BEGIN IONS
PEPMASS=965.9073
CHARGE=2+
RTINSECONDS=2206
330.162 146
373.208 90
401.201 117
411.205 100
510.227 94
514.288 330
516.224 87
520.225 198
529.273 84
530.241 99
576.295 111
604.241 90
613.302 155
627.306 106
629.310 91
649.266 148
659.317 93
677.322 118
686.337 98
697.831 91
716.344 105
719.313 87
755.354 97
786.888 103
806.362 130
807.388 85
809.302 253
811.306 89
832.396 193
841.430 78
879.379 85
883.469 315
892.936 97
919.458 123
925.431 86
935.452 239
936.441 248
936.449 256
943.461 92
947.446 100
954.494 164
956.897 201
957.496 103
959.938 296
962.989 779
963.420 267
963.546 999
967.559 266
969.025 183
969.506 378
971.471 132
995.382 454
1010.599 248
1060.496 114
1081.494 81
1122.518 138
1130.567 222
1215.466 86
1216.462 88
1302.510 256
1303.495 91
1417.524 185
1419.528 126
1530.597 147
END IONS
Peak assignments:
520.225	y4
649.266	y5
809.302	y6
995.382	y7
1215.466	y9
1302.510	y10
1417.524	y11
1530.597	y12
330.162	b3
401.201	b4
514.288	b5
629.310	b6
716.344	b7
936.441	b9
1122.518	b10
755.354	b8-18
373.208	a4
956.897	parent-18^2
1216.462	y9 iso1
Ranking:
* VTEALDSGYWC(cam)EGC(cam)QR (99%)
Modifications: carbamidomethylation on C11 and carbamidomethylation on C14
Error: +0.8 ppm
Share of listed intensity explained: 30%
Cleavages seen: 9 of 15
Observed mass: 1929.800 Da

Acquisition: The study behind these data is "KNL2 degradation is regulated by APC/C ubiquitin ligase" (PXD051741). The sample analysed here came from Arabidopsis thaliana. The sample: extract: IgG bead affinity purification, in-gel tryptic digest. The protein sample was treated with trypsin for digestion. The instrument in this experiment was maXis.